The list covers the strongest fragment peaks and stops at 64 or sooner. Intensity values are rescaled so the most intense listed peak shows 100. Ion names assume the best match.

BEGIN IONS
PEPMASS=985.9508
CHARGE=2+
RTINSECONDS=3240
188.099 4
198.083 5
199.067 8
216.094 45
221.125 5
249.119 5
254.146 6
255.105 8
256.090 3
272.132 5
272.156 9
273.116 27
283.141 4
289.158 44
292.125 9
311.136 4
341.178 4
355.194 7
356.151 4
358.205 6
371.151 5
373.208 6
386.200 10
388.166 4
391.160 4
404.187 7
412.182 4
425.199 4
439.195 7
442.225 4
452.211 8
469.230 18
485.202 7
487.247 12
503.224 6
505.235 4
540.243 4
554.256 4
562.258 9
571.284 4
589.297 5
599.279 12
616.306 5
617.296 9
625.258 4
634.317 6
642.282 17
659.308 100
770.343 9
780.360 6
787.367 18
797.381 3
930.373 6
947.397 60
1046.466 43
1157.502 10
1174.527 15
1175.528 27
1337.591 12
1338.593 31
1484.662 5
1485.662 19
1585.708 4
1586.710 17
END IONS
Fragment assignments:
| m/z | ion |
|---|---|
| 659.308 | y6 |
| 947.397 | y8 |
| 216.094 | b2 |
| 289.158 | y2 |
| 1046.466 | y9 |
| 273.116 | b3 |
| 787.367 | y7 |
| 642.282 | y6-NH3 |
| 1174.527 | y10 |
| 487.247 | b5 |
| 1337.591 | y11 |
| 1157.502 | y10-NH3 |
| 386.200 | b4 |
| 770.343 | y7-NH3 |
| 562.258 | y5 |
| 617.296 | b6-NH3 |
| 255.105 | b3-H2O |
| 404.187 | y3 |
| 439.195 | internal FYQ |
| 358.205 | a4 |
| 373.208 | internal TGLT |
| 930.373 | y8-NH3 |
| 780.360 | b7-NH3 |
| 634.317 | b6 |
| 616.306 | b6-H2O |
| 1484.662 | y12 |
| 272.132 | y2-NH3 |
| 505.235 | y4 |
| 388.166 | internal QVC[Carbamidomethyl] |
| 283.141 | internal QPG |
| 540.243 | internal TFYQ |
| 1585.708 | y13 |
| 311.136 | internal FY |
| 256.090 | b3-NH3 |
| 797.381 | b7 |
Candidate: NTGLTFYQVC[Carbamidomethyl]QPGTDNR
Confidence: 0.99
Modified residues: carbamidomethylation on C10
Calculated mass: 1969.8952 Da
Precursor error: -4.1 ppm
Intensity explained: 69%
Cleavages seen: 14 of 16

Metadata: The sample material stems from Pseudomonas phage LUZ19. The peptides result from digestion with trypsin. Note that the instrument was impact II.